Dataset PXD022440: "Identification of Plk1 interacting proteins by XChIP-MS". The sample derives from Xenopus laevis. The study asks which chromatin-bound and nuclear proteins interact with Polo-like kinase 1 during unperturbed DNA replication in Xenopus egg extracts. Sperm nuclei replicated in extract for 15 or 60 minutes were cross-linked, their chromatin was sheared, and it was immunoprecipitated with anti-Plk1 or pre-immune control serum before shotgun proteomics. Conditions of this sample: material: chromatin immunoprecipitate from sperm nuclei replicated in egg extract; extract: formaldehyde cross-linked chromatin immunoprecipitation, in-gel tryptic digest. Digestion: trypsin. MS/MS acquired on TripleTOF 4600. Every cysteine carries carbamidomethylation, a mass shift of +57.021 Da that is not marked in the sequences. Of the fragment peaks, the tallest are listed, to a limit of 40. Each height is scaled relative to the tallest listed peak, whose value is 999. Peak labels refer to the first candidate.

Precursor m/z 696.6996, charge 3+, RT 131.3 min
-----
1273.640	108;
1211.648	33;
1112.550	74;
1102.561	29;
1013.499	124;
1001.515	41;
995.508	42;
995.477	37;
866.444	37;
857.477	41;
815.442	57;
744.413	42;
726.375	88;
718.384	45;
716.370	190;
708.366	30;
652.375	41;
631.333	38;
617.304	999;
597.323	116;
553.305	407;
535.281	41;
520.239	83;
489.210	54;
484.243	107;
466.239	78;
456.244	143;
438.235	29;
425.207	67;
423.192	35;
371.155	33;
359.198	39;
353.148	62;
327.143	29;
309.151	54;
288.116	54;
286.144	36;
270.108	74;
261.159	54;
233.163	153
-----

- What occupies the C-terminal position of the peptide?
  That is lysine (K).

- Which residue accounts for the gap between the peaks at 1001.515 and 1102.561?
  The observed gap, 101.046, agrees with the residue mass of threonine (T), 101.048.

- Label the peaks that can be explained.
  423.192 y3; 520.239 y4; 617.304 y5; 309.151 y5++; 716.370 y6; 815.442 y7; 1001.515 y9; 1102.561 y10; 261.159 b2; 857.477 b8; 1273.640 b12; 359.198 y3-CH4SO; 553.305 y5-CH4SO; 652.375 y6-CH4SO; 726.375 b7-H2O; 233.163 a2; 286.144 internal GEV; 484.243 internal PGDTI

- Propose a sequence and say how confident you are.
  {"LFPGDTIIETGEVVPPM[Oxidation]EK": "99%"}